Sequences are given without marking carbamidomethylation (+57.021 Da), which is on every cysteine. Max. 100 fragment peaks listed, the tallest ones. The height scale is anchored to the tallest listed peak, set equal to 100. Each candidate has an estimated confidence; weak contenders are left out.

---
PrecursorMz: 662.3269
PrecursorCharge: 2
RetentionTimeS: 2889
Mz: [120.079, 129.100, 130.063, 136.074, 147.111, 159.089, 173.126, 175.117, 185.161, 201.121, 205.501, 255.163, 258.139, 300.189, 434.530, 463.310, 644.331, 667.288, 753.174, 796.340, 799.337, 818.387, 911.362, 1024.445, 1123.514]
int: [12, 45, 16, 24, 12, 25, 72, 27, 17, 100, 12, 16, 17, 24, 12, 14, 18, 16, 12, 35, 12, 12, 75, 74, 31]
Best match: SLVLDEEEYAR
P(correct): 99%
Chemical formula: C57H90N14O22; Monoisotopic mass: 1322.6354 Da; Cleavages seen: 5 of 10; Measured neutral mass: 1322.639 Da; Order taken from the database: S1-L2, E6-A10
Peaks accounted for: [(136.074, "immonium Y"), (173.126, "a2"), (175.117, "y1"), (201.121, "b2"), (300.189, "b3"), (796.340, "y6"), (911.362, "y7"), (1024.445, "y8"), (1123.514, "y9")]

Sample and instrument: This sample is of Arabidopsis thaliana origin. Protease for the digest: trypsin. Spectra from Orbitrap Exploris 480, fragmentation method HCD.